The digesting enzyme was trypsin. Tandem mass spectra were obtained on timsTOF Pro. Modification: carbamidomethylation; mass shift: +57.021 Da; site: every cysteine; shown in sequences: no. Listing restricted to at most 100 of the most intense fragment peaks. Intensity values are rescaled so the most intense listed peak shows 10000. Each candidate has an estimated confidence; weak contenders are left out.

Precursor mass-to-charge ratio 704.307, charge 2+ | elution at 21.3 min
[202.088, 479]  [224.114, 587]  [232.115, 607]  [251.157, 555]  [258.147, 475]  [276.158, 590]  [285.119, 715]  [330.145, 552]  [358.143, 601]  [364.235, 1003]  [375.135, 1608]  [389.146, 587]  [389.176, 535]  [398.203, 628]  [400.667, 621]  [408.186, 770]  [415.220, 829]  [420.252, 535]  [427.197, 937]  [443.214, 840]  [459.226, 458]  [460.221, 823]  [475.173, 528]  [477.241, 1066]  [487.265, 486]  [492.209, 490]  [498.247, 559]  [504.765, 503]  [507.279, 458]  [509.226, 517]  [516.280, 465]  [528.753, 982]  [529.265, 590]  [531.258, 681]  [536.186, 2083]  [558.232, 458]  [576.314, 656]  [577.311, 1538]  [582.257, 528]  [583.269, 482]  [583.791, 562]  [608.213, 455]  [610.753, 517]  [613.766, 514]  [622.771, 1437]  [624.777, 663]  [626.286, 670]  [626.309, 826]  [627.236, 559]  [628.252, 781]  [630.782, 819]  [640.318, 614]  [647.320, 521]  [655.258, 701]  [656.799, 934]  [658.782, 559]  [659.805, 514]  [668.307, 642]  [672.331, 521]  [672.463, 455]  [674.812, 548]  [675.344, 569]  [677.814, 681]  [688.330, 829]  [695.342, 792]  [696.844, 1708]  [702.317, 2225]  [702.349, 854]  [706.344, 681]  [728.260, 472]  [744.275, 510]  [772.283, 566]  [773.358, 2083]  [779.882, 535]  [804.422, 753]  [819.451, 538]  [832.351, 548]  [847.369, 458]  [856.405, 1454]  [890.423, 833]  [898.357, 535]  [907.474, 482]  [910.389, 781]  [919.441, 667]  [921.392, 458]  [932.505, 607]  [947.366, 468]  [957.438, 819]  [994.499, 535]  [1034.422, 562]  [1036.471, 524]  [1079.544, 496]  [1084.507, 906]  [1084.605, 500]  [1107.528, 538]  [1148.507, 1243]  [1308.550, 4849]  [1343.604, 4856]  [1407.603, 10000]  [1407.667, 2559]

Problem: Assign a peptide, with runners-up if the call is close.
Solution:
1. VCDLM[Oxidation]AHMASKE (prob. 99%)

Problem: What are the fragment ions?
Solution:
  232.115 a_2
  258.147 y_2-H2O
  276.158 y_2
  375.135 b_3
  630.782 b_11^2
  702.317 y_6
  773.358 y_7
  856.405 y_8-CH4SO
  910.389 b_8-CH4SO
  1084.507 y_10-CH4SO
  1148.507 y_10
  1308.550 y_11
  1407.603 precursor

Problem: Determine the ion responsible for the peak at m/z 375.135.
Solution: The annotation at m/z 375.135 is b_3, which stands for the first 3 residues (VCD), charge 1+.

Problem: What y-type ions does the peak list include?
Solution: y2, y6, y7, y10 and y11.

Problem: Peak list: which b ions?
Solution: b3 and b11.